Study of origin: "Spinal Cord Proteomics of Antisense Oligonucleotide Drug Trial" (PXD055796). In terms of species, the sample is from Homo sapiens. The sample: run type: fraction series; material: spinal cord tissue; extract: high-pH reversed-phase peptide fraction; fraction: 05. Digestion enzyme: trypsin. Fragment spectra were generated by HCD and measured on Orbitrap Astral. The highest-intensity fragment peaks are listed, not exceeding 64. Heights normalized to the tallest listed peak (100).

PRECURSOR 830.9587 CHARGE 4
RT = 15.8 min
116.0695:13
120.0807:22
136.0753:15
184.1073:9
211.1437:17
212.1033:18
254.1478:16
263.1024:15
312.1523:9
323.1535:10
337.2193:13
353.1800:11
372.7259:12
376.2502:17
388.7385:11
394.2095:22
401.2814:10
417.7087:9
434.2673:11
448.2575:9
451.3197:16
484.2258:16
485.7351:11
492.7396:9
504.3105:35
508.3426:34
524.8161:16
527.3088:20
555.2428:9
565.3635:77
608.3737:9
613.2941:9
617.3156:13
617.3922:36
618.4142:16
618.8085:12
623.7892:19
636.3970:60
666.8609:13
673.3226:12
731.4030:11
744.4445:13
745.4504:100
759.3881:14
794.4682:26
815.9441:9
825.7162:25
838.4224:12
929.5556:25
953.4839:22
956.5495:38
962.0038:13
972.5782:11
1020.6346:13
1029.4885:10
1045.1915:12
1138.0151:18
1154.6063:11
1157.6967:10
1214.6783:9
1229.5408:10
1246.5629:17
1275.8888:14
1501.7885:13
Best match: (+304.21)-AQLQPNPPAQLANYEFDVLISAAGGK(+304.21) (90%)
Mods: a TMTpro tag on the N-terminus and a TMTpro tag on K26 | Formula: C138[13C]14H240N34[15N]4O44 | Theoretical neutral mass: 3319.8062 Da | Matched intensity: 48% | Backbone bonds with an ion: 11 of 25 | From protein: [F-actin]-monooxygenase MICAL1 (MICAL1, Q8TDZ2) | Residues: 196-221 | Taxon: Homo sapiens | Residues whose order the peaks leave open: P5-N6, P7-V18, S21-A22
Matched peaks:
116.0695:13 (none)
120.0807:22 (imm F)
136.0753:15 (imm Y)
184.1073:9 (int(PN-28))
211.1437:17 (none)
212.1033:18 (int(PN))
254.1478:16 (none)
263.1024:15 (int(FD))
312.1523:9 (none)
323.1535:10 (none)
337.2193:13 (none)
353.1800:11 (none)
372.7259:12 (none)
376.2502:17 (b1)
388.7385:11 (y6-18^2+)
394.2095:22 (int(PPAQ))
401.2814:10 (none)
417.7087:9 (none)
434.2673:11 (none)
448.2575:9 (none)
451.3197:16 (y1)
484.2258:16 (none)
485.7351:11 (none)
492.7396:9 (none)
504.3105:35 (b2)
508.3426:34 (y2)
524.8161:16 (none)
527.3088:20 (none)
555.2428:9 (none)
565.3635:77 (y3)
608.3737:9 (none)
613.2941:9 (none)
617.3156:13 (none)
617.3922:36 (b3)
618.4142:16 (none)
618.8085:12 (none)
623.7892:19 (none)
636.3970:60 (y4)
666.8609:13 (none)
673.3226:12 (none)
731.4030:11 (none)
744.4445:13 (none)
745.4504:100 (b4)
759.3881:14 (none)
794.4682:26 (y6)
815.9441:9 (none)
825.7162:25 (none)
838.4224:12 (none)
929.5556:25 (none)
953.4839:22 (none)
956.5495:38 (b6)
962.0038:13 (none)
972.5782:11 (none)
1020.6346:13 (y8)
1029.4885:10 (none)
1045.1915:12 (none)
1138.0151:18 (none)
1154.6063:11 (none)
1157.6967:10 (none)
1214.6783:9 (none)
1229.5408:10 (none)
1246.5629:17 (none)
1275.8888:14 (none)
1501.7885:13 (none)